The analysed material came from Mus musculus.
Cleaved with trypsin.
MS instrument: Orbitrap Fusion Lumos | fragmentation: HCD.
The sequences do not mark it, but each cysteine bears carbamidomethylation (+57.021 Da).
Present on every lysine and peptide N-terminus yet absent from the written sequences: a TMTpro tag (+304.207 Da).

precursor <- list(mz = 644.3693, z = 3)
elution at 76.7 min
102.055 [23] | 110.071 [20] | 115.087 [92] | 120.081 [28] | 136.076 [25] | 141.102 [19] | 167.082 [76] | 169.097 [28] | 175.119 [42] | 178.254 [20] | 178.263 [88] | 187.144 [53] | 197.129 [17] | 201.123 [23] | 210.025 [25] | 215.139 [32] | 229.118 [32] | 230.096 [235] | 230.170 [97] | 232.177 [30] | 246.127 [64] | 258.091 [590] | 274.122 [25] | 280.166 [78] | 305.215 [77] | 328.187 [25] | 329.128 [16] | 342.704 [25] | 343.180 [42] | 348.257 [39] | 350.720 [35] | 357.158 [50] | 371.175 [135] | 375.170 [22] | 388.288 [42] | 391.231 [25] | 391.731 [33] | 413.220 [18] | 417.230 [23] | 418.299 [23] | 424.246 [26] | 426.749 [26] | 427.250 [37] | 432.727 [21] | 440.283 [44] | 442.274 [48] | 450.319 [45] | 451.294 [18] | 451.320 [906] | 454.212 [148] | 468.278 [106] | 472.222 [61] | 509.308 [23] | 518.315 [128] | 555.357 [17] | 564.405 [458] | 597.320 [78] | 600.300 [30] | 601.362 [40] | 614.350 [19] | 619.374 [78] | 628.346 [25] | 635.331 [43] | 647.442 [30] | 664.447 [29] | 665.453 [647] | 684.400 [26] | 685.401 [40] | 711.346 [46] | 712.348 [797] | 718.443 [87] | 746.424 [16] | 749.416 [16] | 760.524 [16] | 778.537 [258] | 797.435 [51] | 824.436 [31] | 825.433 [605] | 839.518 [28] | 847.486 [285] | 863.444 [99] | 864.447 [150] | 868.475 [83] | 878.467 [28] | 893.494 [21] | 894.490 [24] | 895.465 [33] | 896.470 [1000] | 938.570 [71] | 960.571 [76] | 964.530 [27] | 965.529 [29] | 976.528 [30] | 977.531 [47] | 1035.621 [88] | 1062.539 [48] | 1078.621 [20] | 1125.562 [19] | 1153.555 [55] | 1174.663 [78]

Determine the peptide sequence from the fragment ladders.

The precursor has m/z 644.3693 and charge 3+, which gives a neutral mass of 1930.086 Da.

Reading the y ions from the C-terminus, with water plus a proton (19.018) as the start:
y1 451.320: +432.302 = K(+304.21)
y2 564.405: +113.085 = L/I
y3 665.453: +101.048 = T
y4 778.537: +113.084 = L/I
y5 938.570: +160.033 = C(+57.02)
y6 1035.621: +97.051 = P
Last y ion to MH+: 895.47 = a gap, not read here

b ladder from the N-terminus, baseline proton = 1.007:
b1 468.278: +467.271 = Y with the terminal +304.21
b2 597.320: +129.042 = E
b3 712.348: +115.028 = D
b4 825.433: +113.085 = L/I
b5 896.470: +71.037 = A
b7 1153.555: +257.085 = a gap that may be C(+57.02) + P, or E + Q (this step gives no order)

It matches YEDLAPCITLK, which is 1930.073 Da by calculation. Note that the steps do not separate L from I.

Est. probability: 0.99
Peak annotations: 102.055 is imm E; 136.076 is imm Y; 141.102 is int. AP-CO; 169.097 is int. AP; 187.144 is int. IT-CO; 197.129 is int. IT-H2O; 201.123 is int. DL-CO; 215.139 is int. IT; 229.118 is int. DL; 230.096 is int. PC-CO; 246.127 is int. CI-CO; 258.091 is int. PC; 274.122 is int. CI; 305.215 is intact tag; 329.128 is int. APC; 357.158 is int. CIT-H2O; 371.175 is int. PCI; 375.170 is int. CIT; 440.283 is a1; 451.320 is y1; 468.278 is b1; 472.222 is int. PCIT; 509.308 is y6-H2O^2; 518.315 is y6^2; 564.405 is y2; 597.320 is b2; 647.442 is y3-H2O; 665.453 is y3; 712.348 is b3; 760.524 is y4-H2O; 778.537 is y4; 797.435 is a4; 825.433 is b4; 868.475 is a5; 878.467 is b5-H2O; 896.470 is b5; 938.570 is y5; 1035.621 is y6; 1125.562 is a7; 1153.555 is b7
Apparently also in the isolation window: ENSIDILSSTIK, charge 3, m/z 643.38; its peaks: 635.331 is b3; 839.518 is y5; 863.444 is b5; 976.528 is b6